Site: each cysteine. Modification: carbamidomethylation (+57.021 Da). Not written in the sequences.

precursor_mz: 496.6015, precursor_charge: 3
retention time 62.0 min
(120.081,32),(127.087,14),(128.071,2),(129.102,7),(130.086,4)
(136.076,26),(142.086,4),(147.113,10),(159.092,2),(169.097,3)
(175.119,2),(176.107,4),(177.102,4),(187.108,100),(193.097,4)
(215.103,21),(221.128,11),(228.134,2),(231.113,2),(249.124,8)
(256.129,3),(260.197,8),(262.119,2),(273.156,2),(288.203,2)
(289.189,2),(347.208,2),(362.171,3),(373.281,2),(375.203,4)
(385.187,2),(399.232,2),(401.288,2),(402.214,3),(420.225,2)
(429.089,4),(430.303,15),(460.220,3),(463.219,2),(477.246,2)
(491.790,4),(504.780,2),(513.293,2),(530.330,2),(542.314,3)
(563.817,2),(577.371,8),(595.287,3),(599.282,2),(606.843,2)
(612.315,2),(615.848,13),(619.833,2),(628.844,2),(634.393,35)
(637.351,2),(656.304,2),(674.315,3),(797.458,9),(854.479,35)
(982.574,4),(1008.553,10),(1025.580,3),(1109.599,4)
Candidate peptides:
#1 (+43.01)-DVFTKGYGFGLIK: 55%
#2 DVFTK(+43.01)GYGFGLIK: 40%
These differ only in where the modification sits.
Observed mass: 1486.783 Da
Marked peaks (first sequence):
| m/z | ion |
|---|---|
| 120.081 | imm(F) |
| 129.102 | y1-H2O |
| 130.086 | y1-NH3 |
| 136.076 | imm(Y) |
| 147.113 | y1 |
| 221.128 | internal FT-CO |
| 231.113 | internal FT-H2O |
| 249.124 | internal FT |
| 260.197 | y2 |
| 262.119 | internal GFG |
| 289.189 | y5++ |
| 373.281 | y3 |
| 375.203 | internal GFGL |
| 399.232 | y7++ |
| 430.303 | y4 |
| 491.790 | y9++ |
| 542.314 | y10++ |
| 577.371 | y5 |
| 606.843 | y11-H2O++ |
| 615.848 | y11++ |
| 634.393 | y6 |
| 674.315 | b6-NH3 |
| 797.458 | y7 |
| 854.479 | y8 |
| 982.574 | y9 |

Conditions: The sample comes from Homo sapiens. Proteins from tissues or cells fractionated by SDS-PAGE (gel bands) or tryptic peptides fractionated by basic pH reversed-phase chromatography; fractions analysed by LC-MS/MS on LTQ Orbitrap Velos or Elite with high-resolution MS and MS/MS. Sample details: clinical group: histologically normal; time: adult; material: adrenal gland; extract: SDS-PAGE gel protein fractionation; method: gel fractionation, LTQ Orbitrap Velos; fraction: 14. Cleaved with trypsin. Fragmented by HCD.